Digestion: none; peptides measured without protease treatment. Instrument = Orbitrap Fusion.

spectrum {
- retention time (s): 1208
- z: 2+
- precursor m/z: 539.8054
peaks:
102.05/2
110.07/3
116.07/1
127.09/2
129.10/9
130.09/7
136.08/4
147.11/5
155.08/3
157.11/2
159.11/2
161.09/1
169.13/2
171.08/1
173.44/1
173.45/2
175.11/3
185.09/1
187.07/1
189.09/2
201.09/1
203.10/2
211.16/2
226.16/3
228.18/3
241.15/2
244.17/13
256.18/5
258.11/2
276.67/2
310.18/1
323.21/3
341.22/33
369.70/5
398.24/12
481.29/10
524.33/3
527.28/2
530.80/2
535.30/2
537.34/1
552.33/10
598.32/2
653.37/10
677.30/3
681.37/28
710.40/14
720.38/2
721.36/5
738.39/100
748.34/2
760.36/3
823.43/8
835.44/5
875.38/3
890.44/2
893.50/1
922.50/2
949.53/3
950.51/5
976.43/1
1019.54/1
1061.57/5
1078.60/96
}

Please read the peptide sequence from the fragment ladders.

The precursor, m/z 539.8054 with charge state 2+, has neutral mass 1077.596 Da.

y ladder, starting at 19.018 for water plus a proton, read from the C-terminus:
y1 147.11: +128.09 = K
y2 244.17: +97.06 = P
y3 341.22: +97.05 = P
y4 398.24: +57.02 = G
y5 527.28: +129.04 = E
y6 598.32: +71.04 = A
y8 823.43: +225.11 = a gap (could be P + Q, in either order)
y9 922.50: +99.07 = V
The last y ion falls 156.10 short of MH+, which corresponds to R

Start at 1.007 (a proton) and follow the b series from the N-terminus:
b2 256.18: +255.17 = a gap (could be R + V, in either order)
b4 481.29: +225.11 = a gap (could be P + Q, in either order)
b5 552.33: +71.04 = A
b6 681.37: +129.04 = E
b7 738.39: +57.02 = G
b8 835.44: +97.05 = P
Taking water and the last b ion from MH+ leaves 225.15 = a gap (could be K + P, in either order)

Partial sequence: RV[225.11 Da]AEGPPK.

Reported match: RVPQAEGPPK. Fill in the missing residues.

225.11 Da is PQ, whose residues add up to 225.111.
Its calculated mass is 1077.593 Da, and the precursor gives 1077.596.

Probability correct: 0.99
Annotated peaks: b7 = 738.39; precursor = 1078.60; y3 = 341.22; b6 = 681.37; a7 = 710.40; y2 = 244.17; y4 = 398.24; a6 = 653.37; b5 = 552.33; b4 = 481.29; y1-H2O = 129.10; y8 = 823.43; y1-NH3 = 130.09; y1 = 147.11; b8 = 835.44; b2 = 256.18; b7-NH3 = 721.36; b7(2+) = 369.70; int GP = 155.08; y2-H2O = 226.16; a5 = 524.33; a2 = 228.18; y3-H2O = 323.21; b5(2+) = 276.67; b5-NH3 = 535.30; int GP-CO = 127.09; immonium E = 102.05; y5 = 527.28; b7-H2O = 720.38; y9 = 922.50; int AEG = 258.11; y6 = 598.32; precursor-H2O(2+) = 530.80; int AE = 201.09; int EG = 187.07